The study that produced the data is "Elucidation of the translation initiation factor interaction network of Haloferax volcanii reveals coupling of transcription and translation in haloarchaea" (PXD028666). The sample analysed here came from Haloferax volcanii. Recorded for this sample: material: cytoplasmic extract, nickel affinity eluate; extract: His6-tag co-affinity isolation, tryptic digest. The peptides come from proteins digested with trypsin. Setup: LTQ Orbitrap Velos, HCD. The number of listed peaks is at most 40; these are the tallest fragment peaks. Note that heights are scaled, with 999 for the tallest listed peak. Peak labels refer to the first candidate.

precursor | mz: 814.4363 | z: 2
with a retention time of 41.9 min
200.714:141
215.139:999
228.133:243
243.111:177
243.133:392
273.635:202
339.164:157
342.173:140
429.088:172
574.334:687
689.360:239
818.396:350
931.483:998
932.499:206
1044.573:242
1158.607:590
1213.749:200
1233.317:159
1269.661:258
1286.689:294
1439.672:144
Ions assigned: 215.14 [a2], 228.13 [int. VQ], 243.11 [int. QN], 243.13 [b2], 574.33 [y5], 689.36 [y6], 818.40 [y7], 931.48 [y8], 1044.57 [y9], 1158.61 [y10], 1269.66 [y11-NH3], 1286.69 [y11]
Best hit: EIVQNILEDLTGQR (more likely than not); ELVQNILEDLTGQR (less likely)
Measured neutral mass: 1626.858 Da